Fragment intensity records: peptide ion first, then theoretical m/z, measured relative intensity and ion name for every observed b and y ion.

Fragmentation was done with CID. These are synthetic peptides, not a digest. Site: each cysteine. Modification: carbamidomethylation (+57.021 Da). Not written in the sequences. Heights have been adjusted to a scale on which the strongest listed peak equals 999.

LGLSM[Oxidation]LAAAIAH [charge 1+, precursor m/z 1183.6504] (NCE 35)
340.198	15	y3
411.235	56	y4
482.272	76	y5
518.264	40	b5
553.309	87	y6
631.348	44	b6
666.393	84	y7
702.385	115	b7
773.423	298	b8
813.429	70	y8
844.460	999	b9
900.461	113	y9
957.544	964	b10
1013.545	97	y10
1028.581	863	b11
1070.566	23	y11

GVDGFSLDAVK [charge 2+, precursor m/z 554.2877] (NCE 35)
157.097	15	b2
246.181	75	y2
272.124	106	b3
273.168	21	y5²⁺
317.218	57	y3
329.146	52	b4
390.219	29	y7²⁺
418.729	9	y8²⁺
432.245	197	y4
476.214	483	b5
476.243	483	y9²⁺
525.777	109	y10²⁺
545.329	999	y5
563.246	32	b6
632.361	671	y6
676.330	77	b7
779.430	176	y7
791.357	49	b8
836.451	245	y8
862.394	85	b9
951.478	539	y9
961.463	167	b10
1050.547	1	y10

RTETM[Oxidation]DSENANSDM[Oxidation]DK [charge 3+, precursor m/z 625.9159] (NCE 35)
258.156	6	b2
262.140	23	y2
306.121	1	y5²⁺
318.145	7	b5²⁺
363.142	22	y6²⁺
375.658	12	b6²⁺
387.199	29	b3
398.661	33	y7²⁺
409.175	25	y3
419.174	103	b7²⁺
455.682	116	y8²⁺
483.695	105	b8²⁺
488.246	18	b4
520.203	28	y9²⁺
524.202	109	y4
540.717	255	b9²⁺
563.719	26	y10²⁺
576.235	999	b10²⁺
611.234	250	y5
621.233	2	y11²⁺
633.257	13	b11²⁺
635.282	69	b5
676.773	67	b12²⁺
694.751	8	y12²⁺
725.277	465	y6
734.286	31	b13²⁺
750.309	101	b6
796.314	137	y7
807.804	30	b14²⁺
809.796	4	y14²⁺
837.341	81	b7
860.320	3	y15²⁺
865.317	39	b15²⁺
910.357	168	y8
966.383	141	b8
1039.400	28	y9
1080.426	31	b9
1126.432	3	y10
1151.463	23	b10
1241.459	8	y11
1265.506	3	b11